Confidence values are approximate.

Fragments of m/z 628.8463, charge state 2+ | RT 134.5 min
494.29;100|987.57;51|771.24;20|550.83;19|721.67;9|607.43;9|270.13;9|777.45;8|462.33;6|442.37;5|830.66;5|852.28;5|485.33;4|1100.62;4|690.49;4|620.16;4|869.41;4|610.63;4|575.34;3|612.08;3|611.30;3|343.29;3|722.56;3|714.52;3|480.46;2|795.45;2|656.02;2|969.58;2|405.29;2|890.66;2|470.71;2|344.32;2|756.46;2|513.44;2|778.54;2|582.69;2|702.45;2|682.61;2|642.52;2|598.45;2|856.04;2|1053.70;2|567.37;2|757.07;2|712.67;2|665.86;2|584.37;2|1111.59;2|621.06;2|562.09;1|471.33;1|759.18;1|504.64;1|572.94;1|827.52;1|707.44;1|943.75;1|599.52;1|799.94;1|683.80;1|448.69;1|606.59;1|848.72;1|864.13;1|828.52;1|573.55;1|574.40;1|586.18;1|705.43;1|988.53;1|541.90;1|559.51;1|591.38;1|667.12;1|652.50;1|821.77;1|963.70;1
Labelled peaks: y5 (405.29), y7 +LG (575.34), y8 +D (690.49), y10 +LS (890.66), y11 +P (987.57), y11++ (494.29), y12 +L (1100.62), y12++ (550.83), b2 +[+43.0058]-LL (270.13), b4 +PL (480.46), b7 +SDL (795.45), y11-H2O (969.58), y11-H2O++ (485.33), y11 iso1 (988.53)
Top candidate: [+43.0058]-LLPLSDLGSGGGK (high)
Formula: C54H93N15O19
Precursor error: +0.7 ppm
Bonds covered: 8 of 12
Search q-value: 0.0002
Species: Bacillus subtilis
Order not shown by the fragments: S9-K13

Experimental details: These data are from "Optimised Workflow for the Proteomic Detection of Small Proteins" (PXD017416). Species sampled: Bacillus subtilis subsp. subtilis str. 168. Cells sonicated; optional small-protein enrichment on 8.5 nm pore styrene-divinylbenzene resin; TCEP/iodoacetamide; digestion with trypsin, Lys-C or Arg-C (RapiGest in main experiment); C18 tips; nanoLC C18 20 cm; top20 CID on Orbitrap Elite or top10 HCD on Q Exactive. Sample details: strain: 168 trp+; material: cells; extract: Lys-C digest; method: LTQ Orbitrap Elite, CID. Protease for the digest: trypsin. The fragmentation method was CID. Fragment tolerance: 0.5 m/z.